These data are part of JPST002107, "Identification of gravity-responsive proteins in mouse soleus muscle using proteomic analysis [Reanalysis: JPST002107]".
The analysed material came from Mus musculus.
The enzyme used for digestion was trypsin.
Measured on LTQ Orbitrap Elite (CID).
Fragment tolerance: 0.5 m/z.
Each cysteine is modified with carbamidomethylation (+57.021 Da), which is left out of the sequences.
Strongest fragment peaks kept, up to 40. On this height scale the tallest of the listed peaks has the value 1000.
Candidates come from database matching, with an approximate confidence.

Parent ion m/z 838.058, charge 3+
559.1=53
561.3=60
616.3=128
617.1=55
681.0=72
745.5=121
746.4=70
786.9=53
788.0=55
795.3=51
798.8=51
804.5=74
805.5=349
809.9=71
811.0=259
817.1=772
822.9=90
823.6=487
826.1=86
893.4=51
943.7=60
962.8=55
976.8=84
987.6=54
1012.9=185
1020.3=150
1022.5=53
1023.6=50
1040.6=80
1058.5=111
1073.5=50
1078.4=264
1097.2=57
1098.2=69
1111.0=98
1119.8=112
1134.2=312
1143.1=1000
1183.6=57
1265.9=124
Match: VKEMTERLEDEEEM(ox)NAELTAK as its M+1 isotope
Confidence in the match: 60%
Also possible: VKEMTERLEDEEEM(ox)N(deam)AELTAK (25%); none of these (15%)
Ions assigned for the first candidate:
1078.4  y18++
1012.9  y17++
616.3  b10++
745.5  b12++
1040.6  b17++
681.0  b11++
809.9  b13++
561.3  y5+
1097.2  b18++
987.6  b8+
1022.5  y9+
893.4  y8+